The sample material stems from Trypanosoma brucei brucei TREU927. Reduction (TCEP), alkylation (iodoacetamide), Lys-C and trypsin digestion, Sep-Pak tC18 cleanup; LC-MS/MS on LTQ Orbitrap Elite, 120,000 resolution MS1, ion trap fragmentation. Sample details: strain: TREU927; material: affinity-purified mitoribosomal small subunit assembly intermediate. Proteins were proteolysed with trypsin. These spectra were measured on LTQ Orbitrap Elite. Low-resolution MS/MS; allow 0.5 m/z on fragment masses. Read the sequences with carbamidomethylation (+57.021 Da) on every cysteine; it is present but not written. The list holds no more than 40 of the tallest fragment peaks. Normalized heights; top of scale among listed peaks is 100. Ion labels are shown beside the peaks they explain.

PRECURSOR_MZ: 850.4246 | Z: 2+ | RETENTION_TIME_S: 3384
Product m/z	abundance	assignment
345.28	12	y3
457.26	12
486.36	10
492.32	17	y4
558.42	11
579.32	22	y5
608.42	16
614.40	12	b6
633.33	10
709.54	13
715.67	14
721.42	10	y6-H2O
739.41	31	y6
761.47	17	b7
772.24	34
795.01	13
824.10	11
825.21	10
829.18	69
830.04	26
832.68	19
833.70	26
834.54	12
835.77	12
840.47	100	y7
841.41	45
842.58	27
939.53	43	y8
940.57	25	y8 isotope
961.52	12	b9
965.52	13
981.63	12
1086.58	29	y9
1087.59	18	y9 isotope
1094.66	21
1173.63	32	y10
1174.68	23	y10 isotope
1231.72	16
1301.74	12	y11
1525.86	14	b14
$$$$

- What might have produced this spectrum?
  GLVEQSFVTCSFGIR, confident

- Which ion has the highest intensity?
  Peak at m/z 840.47, assigned y7: the last 7 residues (TCSFGIR), charge 1+.

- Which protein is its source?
  Uncharacterized protein (Tb05.1P6.850, Q57ZP1), residues 235 to 249.